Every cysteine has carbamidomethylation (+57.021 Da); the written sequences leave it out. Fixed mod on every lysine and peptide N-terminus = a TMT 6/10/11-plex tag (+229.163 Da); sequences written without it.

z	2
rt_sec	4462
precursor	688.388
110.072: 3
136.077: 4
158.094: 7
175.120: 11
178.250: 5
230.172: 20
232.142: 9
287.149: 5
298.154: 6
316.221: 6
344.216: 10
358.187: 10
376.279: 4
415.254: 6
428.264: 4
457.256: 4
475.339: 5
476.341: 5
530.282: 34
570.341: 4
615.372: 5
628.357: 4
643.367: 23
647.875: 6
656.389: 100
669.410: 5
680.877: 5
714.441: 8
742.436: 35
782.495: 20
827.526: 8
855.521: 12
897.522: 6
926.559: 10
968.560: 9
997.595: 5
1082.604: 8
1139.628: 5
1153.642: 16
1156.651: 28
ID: NADIVIAAM[Oxidation]GR (0.99)
Modifications: oxidation on M9; Elemental formula: C55[13C]4H103N16[15N]O18S; Monoisotopic mass: 1374.7492 Da; Intensity explained: 74%; Bonds covered: 10 of 10; Source protein: Bifunctional protein FolD 1 (folD1, Q24ZZ6); Position in protein: 201-211; Measured neutral mass: 1374.761 Da; Residues whose order the peaks leave open: none
Matched peaks:
m/z 175.120: y1
m/z 232.142: y2
m/z 344.216: b1
m/z 415.254: b2
m/z 530.282: b3
m/z 643.367: b4
m/z 742.436: b5
m/z 855.521: b6
m/z 926.559: b7
m/z 997.595: b8
m/z 158.094: y1-NH3
m/z 457.256: y5-CH4SO
m/z 570.341: y6-CH4SO
m/z 669.410: y7-CH4SO
m/z 782.495: y8-CH4SO
m/z 897.522: y9-CH4SO
m/z 968.560: y10-CH4SO
m/z 316.221: a1
m/z 615.372: a4
m/z 714.441: a5
m/z 827.526: a6
m/z 656.389: prec-CH4SO²⁺
m/z 230.172: cleaved tag

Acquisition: The biological material was derived from Desulfitobacterium hafniense DCB-2. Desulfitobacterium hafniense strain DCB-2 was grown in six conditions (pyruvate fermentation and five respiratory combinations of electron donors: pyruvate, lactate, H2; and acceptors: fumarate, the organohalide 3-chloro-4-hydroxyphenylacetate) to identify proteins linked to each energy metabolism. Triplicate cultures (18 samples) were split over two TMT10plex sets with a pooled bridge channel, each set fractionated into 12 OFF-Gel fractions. Digestion: trypsin. Mass spectrometer Orbitrap Fusion Lumos, fragmentation HCD.